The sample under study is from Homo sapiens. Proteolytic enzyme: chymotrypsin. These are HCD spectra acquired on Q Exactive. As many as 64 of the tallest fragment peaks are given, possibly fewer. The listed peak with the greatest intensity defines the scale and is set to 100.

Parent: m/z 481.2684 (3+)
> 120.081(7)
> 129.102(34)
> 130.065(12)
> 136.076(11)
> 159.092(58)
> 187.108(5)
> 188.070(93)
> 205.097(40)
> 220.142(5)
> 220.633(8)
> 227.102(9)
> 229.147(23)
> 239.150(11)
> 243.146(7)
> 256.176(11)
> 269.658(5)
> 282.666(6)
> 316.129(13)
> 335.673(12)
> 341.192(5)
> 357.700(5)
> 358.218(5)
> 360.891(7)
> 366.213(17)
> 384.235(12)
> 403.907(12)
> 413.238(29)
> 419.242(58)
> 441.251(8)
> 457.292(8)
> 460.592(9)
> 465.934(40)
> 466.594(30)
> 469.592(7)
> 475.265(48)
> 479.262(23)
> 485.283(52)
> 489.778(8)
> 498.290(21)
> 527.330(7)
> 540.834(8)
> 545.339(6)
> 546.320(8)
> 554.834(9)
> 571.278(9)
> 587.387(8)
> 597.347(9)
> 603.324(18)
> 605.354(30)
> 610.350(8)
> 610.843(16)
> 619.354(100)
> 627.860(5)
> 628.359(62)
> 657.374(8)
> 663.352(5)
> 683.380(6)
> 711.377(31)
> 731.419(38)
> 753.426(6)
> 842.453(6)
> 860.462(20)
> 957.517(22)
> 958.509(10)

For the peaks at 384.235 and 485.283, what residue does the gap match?
The distance between the peaks is 101.048, which fits the residue mass of threonine (T), 101.048.

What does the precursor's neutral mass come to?
Result 1440.783 Da; calc: (m/z − 1.00728) × 3.

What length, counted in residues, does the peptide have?
Residues: 11.

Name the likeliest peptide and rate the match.
VRQTPEKRLEW
Reliability: 99%
Could also be: n/a

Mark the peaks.
205.097	y1
603.324	y4
731.419	y5
366.213	y5^2+
860.462	y6
957.517	y7
479.262	y7^2+
256.176	b2
384.235	b3
485.283	b4
243.146	b4^2+
711.377	b6
498.290	b8^2+
554.834	b9^2+
619.354	b10^2+
316.129	y2-H2O
357.700	y5-NH3^2+
842.453	y6-H2O
663.352	y10-NH3^2+
239.150	b2-NH3
120.081	b2-NH3^2+
282.666	b5-H2O^2+
489.778	b8-NH3^2+
546.320	b9-NH3^2+
610.350	b10-H2O^2+
610.843	b10-NH3^2+
683.380	a6
475.265	precursor-H2O^3+
227.102	int. PE
527.330	int. EKRL
753.426	int. PEKRLE
159.092	imm(W)

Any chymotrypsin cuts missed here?
Cleavage was missed after L9, for a total of 1.